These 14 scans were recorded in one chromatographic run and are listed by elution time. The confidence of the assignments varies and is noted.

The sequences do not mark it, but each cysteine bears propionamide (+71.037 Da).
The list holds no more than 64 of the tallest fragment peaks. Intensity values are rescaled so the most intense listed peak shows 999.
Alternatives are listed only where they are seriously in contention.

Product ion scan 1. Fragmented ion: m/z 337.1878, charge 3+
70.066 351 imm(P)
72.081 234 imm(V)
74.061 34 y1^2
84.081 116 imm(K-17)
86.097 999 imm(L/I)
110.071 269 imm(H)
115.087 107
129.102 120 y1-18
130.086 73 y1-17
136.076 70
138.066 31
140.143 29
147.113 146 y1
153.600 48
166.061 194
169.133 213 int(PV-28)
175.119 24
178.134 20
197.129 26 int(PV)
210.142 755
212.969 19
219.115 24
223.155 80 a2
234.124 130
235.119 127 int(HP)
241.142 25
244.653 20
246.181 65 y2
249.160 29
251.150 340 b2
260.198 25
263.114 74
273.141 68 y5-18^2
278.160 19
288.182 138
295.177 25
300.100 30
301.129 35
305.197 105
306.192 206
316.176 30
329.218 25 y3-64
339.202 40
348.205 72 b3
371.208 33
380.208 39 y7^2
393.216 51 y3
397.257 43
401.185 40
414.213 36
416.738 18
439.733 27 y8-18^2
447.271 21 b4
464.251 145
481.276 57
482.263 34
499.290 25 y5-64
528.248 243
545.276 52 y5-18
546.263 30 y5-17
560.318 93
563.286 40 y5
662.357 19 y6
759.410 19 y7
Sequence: IHPVST(-18.01)M(+15.99)VK
Match probability: 0.50
Competing matches: IHPVS(-18.01)TM(+15.99)VK - 0.40

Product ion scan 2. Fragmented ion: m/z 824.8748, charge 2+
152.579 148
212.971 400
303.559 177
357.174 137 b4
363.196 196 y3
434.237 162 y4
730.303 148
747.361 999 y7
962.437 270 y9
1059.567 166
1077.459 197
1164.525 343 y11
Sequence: AAVDQSDSQPSEASTR
Match probability: 0.90
Calculated monoisotopic mass: 1647.7336 Da

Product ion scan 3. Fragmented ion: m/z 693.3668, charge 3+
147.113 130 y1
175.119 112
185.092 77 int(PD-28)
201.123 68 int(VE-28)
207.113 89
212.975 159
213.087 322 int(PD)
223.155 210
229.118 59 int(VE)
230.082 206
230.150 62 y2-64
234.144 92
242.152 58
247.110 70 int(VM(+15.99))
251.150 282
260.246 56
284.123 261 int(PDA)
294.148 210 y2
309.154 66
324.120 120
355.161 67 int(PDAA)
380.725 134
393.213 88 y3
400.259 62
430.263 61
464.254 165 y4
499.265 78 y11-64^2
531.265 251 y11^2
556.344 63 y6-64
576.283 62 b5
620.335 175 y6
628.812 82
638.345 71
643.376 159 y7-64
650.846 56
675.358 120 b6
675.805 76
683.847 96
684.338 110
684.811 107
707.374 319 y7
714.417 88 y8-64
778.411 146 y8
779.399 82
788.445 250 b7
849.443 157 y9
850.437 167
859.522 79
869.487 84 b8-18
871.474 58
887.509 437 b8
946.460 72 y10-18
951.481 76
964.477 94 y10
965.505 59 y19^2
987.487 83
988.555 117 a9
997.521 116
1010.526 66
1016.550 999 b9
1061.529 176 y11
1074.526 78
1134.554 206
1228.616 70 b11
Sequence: FGSQRVLVEPDAASGVAVM(+15.99)K selected as M+1
Match probability: 0.99
Calculated monoisotopic mass: 2076.0674 Da

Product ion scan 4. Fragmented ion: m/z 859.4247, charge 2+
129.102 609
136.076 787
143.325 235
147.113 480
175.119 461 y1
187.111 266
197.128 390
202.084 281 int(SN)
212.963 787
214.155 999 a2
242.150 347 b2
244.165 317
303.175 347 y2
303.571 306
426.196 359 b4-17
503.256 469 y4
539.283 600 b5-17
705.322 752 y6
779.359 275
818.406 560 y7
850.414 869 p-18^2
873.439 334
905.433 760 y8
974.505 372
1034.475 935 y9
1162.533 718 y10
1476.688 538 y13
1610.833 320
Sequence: QISNLQQ(+0.98)SISDAEQR
Match probability: 0.98
Calculated monoisotopic mass: 1716.8279 Da

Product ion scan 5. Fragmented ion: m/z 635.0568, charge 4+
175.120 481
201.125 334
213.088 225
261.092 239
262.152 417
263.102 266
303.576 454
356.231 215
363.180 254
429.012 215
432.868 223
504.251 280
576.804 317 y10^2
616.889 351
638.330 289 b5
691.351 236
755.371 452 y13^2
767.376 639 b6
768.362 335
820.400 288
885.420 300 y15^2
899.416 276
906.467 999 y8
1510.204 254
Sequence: KFYQAEMEELDFVSATEQSRK selected as M+1
Match probability: 0.90
Calculated monoisotopic mass: 2535.1952 Da

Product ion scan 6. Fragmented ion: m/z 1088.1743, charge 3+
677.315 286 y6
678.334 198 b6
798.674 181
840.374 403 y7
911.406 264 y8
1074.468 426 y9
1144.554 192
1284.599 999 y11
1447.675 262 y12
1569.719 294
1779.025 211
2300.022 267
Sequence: VDSGYRSAM(+15.99)SVQSSLVMYPIYAYGSEEQK selected as M+1
Match probability: 0.45
Competing matches: VDSGYRSAMSVQSSLVM(+15.99)YPIYAYGSEEQK selected as M+1 - 0.45

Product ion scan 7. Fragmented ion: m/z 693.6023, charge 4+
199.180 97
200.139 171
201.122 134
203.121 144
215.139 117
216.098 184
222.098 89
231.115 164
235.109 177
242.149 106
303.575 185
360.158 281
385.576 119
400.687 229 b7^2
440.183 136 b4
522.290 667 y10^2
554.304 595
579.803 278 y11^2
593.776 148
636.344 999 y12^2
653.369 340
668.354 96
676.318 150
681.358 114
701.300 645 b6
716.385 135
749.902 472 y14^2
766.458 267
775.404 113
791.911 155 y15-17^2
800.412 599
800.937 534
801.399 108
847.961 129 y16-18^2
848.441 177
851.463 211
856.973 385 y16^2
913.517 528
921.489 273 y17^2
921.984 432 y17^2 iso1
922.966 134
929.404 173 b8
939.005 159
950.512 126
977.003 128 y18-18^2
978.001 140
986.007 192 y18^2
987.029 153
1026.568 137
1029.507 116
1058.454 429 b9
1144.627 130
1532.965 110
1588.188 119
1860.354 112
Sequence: HSQSFNVEELTNILDGGAQNTALRR selected as M+1
Match probability: 0.90
Calculated monoisotopic mass: 2769.3794 Da

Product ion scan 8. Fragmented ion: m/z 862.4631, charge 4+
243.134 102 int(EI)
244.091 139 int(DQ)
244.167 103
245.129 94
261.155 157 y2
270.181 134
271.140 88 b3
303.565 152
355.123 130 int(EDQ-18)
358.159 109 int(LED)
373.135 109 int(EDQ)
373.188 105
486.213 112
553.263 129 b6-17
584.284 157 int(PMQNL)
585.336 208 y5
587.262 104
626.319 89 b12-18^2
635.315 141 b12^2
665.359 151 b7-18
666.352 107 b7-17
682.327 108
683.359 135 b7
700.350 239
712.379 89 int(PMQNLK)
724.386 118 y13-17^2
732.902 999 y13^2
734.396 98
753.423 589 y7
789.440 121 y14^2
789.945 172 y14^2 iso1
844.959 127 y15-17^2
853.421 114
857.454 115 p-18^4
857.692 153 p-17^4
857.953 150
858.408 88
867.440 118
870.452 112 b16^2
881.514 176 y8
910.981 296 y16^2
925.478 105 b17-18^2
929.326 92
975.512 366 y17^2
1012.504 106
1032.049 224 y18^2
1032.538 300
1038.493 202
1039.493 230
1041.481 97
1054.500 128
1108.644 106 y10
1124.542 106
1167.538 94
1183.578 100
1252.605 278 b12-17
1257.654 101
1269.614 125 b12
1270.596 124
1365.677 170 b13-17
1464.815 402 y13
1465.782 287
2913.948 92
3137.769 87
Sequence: QAAEGILKAEEEILEDQLPMQNLKPAPVQNK selected as M+2
Match probability: 0.90
Calculated monoisotopic mass: 3443.7970 Da

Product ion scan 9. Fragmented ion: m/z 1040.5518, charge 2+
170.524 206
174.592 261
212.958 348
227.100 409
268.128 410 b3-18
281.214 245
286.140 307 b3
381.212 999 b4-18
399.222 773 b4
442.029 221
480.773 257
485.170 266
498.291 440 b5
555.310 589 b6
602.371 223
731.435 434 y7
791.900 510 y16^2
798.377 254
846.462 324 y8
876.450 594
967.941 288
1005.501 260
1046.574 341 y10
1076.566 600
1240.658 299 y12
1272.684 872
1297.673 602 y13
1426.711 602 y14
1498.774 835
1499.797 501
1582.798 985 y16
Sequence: (+27.99)-VASLVGVEGGHSIDSSLGVLR
Match probability: 0.90
Calculated monoisotopic mass: 2079.0960 Da

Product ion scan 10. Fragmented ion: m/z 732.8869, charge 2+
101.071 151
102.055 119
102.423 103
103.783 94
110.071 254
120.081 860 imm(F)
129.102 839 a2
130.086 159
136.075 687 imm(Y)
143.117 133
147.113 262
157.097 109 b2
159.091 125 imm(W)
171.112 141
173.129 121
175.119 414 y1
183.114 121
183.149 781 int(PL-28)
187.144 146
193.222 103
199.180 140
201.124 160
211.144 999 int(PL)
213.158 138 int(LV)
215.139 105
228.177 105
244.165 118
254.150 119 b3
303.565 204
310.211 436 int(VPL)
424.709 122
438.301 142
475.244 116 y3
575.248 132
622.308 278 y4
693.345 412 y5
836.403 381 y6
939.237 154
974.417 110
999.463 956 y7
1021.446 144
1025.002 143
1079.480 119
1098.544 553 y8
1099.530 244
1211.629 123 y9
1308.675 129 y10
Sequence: GVPLVYE(+14.02)AFNWR
Match probability: 0.90
Calculated monoisotopic mass: 1463.7561 Da

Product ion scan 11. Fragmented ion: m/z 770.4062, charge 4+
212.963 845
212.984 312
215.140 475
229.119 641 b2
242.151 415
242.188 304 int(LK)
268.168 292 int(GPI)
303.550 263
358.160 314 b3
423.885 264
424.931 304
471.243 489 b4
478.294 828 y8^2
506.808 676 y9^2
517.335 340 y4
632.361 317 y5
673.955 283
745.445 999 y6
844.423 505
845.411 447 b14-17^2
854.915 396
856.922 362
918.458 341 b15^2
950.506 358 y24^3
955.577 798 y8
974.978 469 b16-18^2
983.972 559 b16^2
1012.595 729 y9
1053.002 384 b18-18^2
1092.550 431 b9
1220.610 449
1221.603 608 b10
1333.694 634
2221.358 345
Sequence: DIEIIHEELQ(+0.98)LKDEEMVGPIIDKLEK selected as M+1
Match probability: 0.75
Competing matches: DIEIIHEELQLKDEEMVGPIIDKLEK selected as M+2 - 0.15

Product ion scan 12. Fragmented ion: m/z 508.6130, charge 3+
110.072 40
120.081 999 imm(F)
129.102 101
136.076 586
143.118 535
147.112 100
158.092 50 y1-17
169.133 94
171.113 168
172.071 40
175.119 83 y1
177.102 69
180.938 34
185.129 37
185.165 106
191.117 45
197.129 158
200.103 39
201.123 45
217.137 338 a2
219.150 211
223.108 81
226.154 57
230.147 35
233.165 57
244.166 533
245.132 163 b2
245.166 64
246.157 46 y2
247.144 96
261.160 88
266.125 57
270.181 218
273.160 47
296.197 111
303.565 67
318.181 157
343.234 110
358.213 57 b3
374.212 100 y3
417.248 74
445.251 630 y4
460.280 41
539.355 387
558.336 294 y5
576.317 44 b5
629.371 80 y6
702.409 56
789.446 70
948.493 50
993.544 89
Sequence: MILFAFGNALAQAR selected as M+1
Match probability: 0.98
Calculated monoisotopic mass: 1521.8126 Da

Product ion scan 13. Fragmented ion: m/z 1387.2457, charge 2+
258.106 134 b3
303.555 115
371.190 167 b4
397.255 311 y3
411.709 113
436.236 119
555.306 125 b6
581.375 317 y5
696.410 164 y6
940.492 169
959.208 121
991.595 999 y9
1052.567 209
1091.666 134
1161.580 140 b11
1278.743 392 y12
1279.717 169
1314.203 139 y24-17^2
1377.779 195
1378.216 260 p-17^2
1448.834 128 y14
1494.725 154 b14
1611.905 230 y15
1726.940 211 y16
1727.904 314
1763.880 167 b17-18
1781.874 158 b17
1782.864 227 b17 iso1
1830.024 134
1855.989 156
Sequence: GAEILADTFKDYAVSTVPVVDALHLK selected as M+1
Match probability: 0.90
Calculated monoisotopic mass: 2771.4745 Da

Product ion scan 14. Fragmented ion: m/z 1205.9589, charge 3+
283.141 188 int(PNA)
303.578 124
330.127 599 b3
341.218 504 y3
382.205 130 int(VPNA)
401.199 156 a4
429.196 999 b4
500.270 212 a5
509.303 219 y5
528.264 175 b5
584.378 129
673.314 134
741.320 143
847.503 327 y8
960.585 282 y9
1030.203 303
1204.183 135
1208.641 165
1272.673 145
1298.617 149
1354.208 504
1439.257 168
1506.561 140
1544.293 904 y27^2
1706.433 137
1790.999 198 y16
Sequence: AEEVVPNAVYQFSQYVCEQTGLKLPQLPAPPK selected as M+1
Match probability: 0.90
Calculated monoisotopic mass: 3613.8491 Da

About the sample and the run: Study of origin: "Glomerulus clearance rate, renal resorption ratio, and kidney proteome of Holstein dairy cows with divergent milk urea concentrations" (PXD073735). The biological material was derived from Bos taurus. The sample: strain: German Holstein; material: kidney cortex and medulla; medium: total mixed ration, 15% crude protein. Enzyme used for proteolysis: trypsin. The instrument used was Q Exactive HF.